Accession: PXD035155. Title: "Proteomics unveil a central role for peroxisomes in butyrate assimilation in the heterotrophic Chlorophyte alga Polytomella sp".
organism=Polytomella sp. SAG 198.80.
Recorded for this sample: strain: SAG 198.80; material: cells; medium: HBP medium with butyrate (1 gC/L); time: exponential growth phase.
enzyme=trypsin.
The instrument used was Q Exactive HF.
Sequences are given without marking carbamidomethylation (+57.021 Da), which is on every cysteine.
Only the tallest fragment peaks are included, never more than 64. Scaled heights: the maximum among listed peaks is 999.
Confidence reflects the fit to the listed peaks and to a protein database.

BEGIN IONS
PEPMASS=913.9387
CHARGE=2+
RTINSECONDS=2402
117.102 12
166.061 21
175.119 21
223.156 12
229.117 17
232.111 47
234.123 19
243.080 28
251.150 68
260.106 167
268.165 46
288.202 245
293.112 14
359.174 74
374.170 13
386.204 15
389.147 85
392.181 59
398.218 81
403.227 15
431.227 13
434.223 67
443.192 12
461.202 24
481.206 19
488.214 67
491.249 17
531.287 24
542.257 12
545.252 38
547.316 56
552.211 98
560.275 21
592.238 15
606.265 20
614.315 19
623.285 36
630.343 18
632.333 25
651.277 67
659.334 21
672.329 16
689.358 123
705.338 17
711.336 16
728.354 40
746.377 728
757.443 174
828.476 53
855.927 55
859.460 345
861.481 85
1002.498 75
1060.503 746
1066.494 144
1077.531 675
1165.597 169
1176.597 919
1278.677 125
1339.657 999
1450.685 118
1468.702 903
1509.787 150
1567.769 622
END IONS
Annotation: 175.119 y1; 288.202 y2; 403.227 y3; 531.287 y5; 632.333 y6; 689.358 y7; 746.377 y8; 859.460 y9; 1077.531 y10; 1176.597 y11; 1339.657 y12; 1468.702 y13; 1567.769 y14; 260.106 b2; 359.174 b3; 488.214 b4; 651.277 b5; 386.204 y3-NH3; 672.329 y7-NH3; 1060.503 y10-NH3; 1450.685 y13-H2O; 232.111 a2; 623.285 a5; 229.117 internal-VE; 293.112 internal-EY; 374.170 internal-VEY-H2O; 389.147 internal-CVE; 392.181 internal-VEY; 431.227 internal-VW(+31.99)I; 481.206 internal-YVW(+31.99); 491.249 internal-VEYV; 552.211 internal-CVEY
Putative IDs:
1. VCVEYVW(+31.99)IGGTGADLR (fairly high)
Elemental formula: C80H123N21O26S
Mass error: -2.2 ppm
Bonds covered: 13 of 15
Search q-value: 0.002
Precursor neutral mass: 1825.863 Da
Order taken from the database: V1-C2, G12-A13